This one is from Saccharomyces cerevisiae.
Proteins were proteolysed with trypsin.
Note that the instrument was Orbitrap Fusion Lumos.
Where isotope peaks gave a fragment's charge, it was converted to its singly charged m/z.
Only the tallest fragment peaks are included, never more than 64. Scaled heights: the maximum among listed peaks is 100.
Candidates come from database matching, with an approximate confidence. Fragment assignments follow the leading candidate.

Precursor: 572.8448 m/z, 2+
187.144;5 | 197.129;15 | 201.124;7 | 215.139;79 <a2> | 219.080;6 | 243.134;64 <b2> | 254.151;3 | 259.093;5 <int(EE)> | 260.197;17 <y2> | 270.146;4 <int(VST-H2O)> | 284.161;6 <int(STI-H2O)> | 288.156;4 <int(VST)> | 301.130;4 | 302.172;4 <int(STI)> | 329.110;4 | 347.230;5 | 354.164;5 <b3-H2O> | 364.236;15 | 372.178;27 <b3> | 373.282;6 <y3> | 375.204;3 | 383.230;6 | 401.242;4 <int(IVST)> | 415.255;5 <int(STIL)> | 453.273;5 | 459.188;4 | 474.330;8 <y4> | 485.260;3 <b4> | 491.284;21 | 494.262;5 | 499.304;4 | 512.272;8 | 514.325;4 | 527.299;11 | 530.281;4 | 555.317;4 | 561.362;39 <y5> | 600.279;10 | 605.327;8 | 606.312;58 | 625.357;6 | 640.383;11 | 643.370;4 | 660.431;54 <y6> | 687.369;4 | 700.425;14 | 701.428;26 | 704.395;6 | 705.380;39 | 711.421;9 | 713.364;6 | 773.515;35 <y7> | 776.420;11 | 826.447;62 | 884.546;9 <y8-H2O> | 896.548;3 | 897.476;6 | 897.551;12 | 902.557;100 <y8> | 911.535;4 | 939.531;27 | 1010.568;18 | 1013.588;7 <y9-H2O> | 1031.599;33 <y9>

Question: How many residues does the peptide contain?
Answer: 10 residues.

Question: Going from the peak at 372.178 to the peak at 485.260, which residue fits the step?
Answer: The separation is 113.082, consistent with leucine or isoleucine (L/I) at residue mass 113.084.

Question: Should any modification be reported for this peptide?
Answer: Negative.

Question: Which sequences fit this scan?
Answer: LEEIVSTILK
How sure: high

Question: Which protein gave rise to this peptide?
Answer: Acetyl-CoA carboxylase, mitochondrial (HFA1, P32874), residues 1446 to 1455.